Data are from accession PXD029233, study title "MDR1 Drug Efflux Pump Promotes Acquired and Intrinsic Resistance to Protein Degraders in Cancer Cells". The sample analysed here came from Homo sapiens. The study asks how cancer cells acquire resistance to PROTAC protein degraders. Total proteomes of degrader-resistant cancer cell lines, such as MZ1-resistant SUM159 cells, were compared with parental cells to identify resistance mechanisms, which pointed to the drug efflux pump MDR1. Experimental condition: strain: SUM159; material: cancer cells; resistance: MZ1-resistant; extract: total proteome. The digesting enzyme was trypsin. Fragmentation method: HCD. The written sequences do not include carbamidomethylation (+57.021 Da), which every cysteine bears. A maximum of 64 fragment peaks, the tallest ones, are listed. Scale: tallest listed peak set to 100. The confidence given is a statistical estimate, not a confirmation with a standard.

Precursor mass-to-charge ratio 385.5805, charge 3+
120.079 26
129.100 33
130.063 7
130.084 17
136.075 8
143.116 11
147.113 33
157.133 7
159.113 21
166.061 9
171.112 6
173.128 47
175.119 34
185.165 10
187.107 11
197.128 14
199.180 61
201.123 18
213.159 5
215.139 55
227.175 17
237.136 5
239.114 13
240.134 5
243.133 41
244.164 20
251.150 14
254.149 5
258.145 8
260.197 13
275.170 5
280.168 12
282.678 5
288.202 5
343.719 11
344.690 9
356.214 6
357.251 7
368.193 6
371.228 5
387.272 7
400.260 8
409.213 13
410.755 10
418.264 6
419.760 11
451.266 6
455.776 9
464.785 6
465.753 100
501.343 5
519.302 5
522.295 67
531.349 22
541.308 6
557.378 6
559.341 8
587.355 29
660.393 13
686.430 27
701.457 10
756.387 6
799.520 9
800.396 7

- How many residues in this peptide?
  Residues: 10.

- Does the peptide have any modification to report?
  No modifications to list.

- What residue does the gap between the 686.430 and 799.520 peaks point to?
  That is a gap of 113.090, so it matches leucine or isoleucine (L/I) (residue mass 113.084).

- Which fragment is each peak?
  147.113 -> y1, 587.355 -> y5, 686.430 -> y6, 343.719 -> y6++, 799.520 -> y7, 400.260 -> y7++, 464.785 -> y8++, 227.175 -> b2, 356.214 -> b3, 129.100 -> y1-H2O, 130.084 -> y1-NH3, 455.776 -> y8-H2O++, 199.180 -> a2

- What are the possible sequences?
  1. ILEIVGNIRK: almost certain

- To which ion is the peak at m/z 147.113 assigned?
  The peak at m/z 147.113 is the ion y1, which here means the last residue (K), charge 1+.